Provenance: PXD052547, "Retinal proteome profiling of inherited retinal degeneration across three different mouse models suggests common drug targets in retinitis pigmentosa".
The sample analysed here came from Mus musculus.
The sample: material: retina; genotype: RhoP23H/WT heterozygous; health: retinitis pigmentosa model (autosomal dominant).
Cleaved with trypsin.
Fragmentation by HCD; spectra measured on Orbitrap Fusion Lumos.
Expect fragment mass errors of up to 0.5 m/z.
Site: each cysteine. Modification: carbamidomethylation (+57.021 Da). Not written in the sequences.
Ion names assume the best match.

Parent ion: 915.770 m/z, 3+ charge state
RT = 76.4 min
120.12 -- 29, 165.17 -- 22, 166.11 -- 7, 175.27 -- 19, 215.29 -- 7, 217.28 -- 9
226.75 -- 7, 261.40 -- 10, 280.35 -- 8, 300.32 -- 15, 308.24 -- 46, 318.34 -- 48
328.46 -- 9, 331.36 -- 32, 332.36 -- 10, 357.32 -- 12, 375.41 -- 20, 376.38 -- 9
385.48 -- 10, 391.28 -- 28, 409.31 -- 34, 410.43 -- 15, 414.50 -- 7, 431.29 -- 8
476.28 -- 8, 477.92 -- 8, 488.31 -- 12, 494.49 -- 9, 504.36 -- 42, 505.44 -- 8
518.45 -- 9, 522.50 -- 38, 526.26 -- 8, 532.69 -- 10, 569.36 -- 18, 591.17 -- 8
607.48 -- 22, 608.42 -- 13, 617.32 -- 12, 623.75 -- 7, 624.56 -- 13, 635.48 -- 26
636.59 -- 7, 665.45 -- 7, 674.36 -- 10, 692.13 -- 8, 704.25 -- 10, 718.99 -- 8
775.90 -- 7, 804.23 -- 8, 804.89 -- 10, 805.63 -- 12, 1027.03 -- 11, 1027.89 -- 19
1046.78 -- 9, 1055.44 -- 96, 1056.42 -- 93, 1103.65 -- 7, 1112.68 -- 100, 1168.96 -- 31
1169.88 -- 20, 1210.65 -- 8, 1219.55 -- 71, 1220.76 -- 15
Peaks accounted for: {"y1+": 175.27, "y2+": 331.36, "y8++": 518.45, "y10++": 623.75, "y18++": 1027.03, "y19++": 1055.44, "y19+++": 704.25, "y21++": 1168.96, "y22++": 1219.55, "b2+": 308.24, "b3+": 409.31, "b4+": 522.50, "b5+": 635.48, "b5++": 318.34, "y19-H2O++": 1046.78, "b3-H2O+": 391.28, "b4-H2O+": 504.36, "a5+": 607.48, "imm(F)": 120.12, "b4-H2O+ isotope": 505.44, "b5+ isotope": 636.59}
Best match: FCTLLGGTTADAMCPILEFEADRR picked at isotope +1 (unlikely, 35%)
Observed mass: 2744.288 Da (M+1 peak)